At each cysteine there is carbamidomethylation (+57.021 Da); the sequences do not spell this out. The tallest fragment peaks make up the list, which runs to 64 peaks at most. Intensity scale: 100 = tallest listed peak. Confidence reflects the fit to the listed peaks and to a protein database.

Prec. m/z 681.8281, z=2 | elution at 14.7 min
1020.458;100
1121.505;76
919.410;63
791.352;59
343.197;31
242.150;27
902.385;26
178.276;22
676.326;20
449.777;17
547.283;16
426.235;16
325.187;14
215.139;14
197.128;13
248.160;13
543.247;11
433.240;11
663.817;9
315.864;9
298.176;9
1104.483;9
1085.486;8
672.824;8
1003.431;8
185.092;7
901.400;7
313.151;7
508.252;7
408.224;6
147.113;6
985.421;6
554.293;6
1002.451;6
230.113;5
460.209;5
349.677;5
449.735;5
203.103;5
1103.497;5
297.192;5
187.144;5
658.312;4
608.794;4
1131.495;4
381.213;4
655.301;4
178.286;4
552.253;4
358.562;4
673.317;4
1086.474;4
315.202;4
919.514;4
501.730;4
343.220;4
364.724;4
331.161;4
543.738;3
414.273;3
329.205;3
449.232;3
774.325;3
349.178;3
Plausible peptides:
1) GALTTQDENGQTK [0.99]
Mods: none | Precursor mass error: -0.5 ppm | Share of listed intensity explained: 78% | Backbone bonds with an ion: 9 of 12 | Species: Homo sapiens
Peak annotations: 1020.458 (y9+), 1121.505 (y10+), 919.410 (y8+), 791.352 (y7+), 343.197 (b4+), 242.150 (b3+), 902.385 (y8-NH3+), 676.326 (y6+), 547.283 (y5+), 426.235 (b5-H2O+), 325.187 (b4-H2O+), 215.139 (LT internal), 197.128 (LT-H2O internal), 248.160 (y2+), 433.240 (y4+), 1104.483 (y10-NH3+), 672.824 (parent-H2O++), 1003.431 (y9-NH3+), 185.092 (TT-H2O internal), 901.400 (y8-H2O+), 313.151 (TTQ-H2O internal), 147.113 (y1+), 554.293 (b6-H2O+), 1002.451 (y9-H2O+), 230.113 (TQ internal), 460.209 (y8++), 203.103 (TT internal), 1103.497 (y10-H2O+), 187.144 (LT-CO internal), 658.312 (y6-H2O+), 608.794 (y11-H2O++), 552.253 (y10-H2O++), 673.317 (parent-NH3++), 315.202 (a4+), 501.730 (y9-H2O++), 331.161 (TTQ internal), 774.325 (y7-NH3+)

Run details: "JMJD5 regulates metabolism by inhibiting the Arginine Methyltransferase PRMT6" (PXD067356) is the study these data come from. Organisms in this study: Homo sapiens and Mus musculus. Recorded for this sample: genotype: JMJD5 catalytically dead mutant. Protein digestion was performed with trypsin. Data were collected with HCD fragmentation on Orbitrap Fusion Lumos.